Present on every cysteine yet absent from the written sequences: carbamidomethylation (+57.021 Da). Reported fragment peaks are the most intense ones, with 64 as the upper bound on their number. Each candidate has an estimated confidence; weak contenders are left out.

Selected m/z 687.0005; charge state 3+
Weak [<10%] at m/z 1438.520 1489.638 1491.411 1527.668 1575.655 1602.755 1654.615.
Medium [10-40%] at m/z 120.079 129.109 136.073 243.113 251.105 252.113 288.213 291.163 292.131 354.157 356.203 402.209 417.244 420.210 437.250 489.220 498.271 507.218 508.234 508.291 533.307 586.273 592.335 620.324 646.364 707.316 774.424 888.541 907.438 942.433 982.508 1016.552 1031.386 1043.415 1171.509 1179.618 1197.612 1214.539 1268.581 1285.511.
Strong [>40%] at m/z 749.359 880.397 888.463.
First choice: NHPSALEMYQNQLLESGK (very strong, 99%)
Molecular formula: C88H139N25O30S | Monoisotopic mass: 2057.9840 Da | Precursor error: -2.1 ppm | Backbone bonds with an ion: 10 of 17 | Precursor neutral mass: 2057.980 Da | Order taken from the database: N1-H2, P3-L6, S16-K18
What each peak is: 291.163 [y3] | 420.210 [y4] | 774.424 [y7] | 888.463 [y8] | 1016.552 [y9] | 1179.618 [y10] | 252.113 [b2] | 620.324 [b6] | 749.359 [b7] | 880.397 [b8] | 1171.509 [b10] | 586.273 [b10 2+] | 707.316 [b12 2+] | 489.220 [b5-H2O] | 292.131 [int(YQ)] | 136.073 [imm. Y]

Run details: Experimental condition: organism: Hordeum vulgare; strain: Golden Promise; material: embryo; extract: phosphopeptide enrichment (HAMMOC, titania). Digestion of the proteins employed trypsin. The mass spectrometer was TripleTOF 5600.